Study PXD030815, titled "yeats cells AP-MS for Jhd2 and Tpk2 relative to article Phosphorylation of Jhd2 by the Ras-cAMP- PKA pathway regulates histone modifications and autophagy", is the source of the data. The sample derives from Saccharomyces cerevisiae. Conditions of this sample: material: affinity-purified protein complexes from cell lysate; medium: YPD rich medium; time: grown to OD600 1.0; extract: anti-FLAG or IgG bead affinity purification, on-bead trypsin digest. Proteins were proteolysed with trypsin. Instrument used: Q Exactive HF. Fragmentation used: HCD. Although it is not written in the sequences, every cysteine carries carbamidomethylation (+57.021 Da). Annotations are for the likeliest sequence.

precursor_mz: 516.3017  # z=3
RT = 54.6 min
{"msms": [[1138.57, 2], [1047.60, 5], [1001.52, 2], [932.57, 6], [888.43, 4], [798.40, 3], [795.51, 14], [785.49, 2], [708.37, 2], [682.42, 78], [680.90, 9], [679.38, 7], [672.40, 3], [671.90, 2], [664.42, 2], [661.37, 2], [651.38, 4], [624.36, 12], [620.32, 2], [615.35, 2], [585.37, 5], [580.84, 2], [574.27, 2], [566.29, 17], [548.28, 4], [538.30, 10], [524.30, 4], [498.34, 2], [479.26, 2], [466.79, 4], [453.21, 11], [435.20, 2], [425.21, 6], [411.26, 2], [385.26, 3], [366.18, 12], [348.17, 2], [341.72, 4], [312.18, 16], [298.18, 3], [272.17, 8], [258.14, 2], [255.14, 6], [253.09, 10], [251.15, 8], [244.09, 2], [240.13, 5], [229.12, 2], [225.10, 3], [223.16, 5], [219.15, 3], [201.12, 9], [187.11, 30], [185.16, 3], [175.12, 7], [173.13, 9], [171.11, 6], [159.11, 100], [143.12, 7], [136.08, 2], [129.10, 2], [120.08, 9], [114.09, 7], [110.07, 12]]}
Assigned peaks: 175.12 y1 +R; 272.17 y2 +P; 385.26 y3 +L; 498.34 y4 +L; 585.37 y5 +S; 682.42 y6 +P; 341.72 y6²⁺; 795.51 y7 +L; 932.57 y8 +H; 466.79 y8²⁺; 1047.60 y9 +D; 524.30 y9²⁺; 580.84 y10²⁺ +I; 624.36 y11²⁺ +S; 680.90 y12²⁺ +I; 187.11 b2 +SV; 255.14 y2-NH3; 664.42 y6-H2O; 615.35 y11-H2O²⁺; 671.90 y12-H2O²⁺; 159.11 a2; 173.13 int IS-CO; 201.12 int IS; 223.16 int HL-CO; 225.10 int DH-CO; 229.12 int ID; 251.15 int HL; 253.09 int DH; 298.18 int LPS; 366.18 int IDH; 453.21 int SIDH; 479.26 int IDHL; 110.07 Imm-H; 672.40 y12-H2O²⁺ M+1
Plausible peptides:
  SVISIDHLPSLLPR: 99%
Mods: none; Formula: C70H119N19O20; Error: -3.0 ppm; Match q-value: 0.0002; From protein: Saccharopine dehydrogenase [NAD(+), L-lysine-forming] (LYS1, P38998); Protein positions: 314-327; Observed mass: 1545.883 Da; Cleavage: one end was not made by the enzyme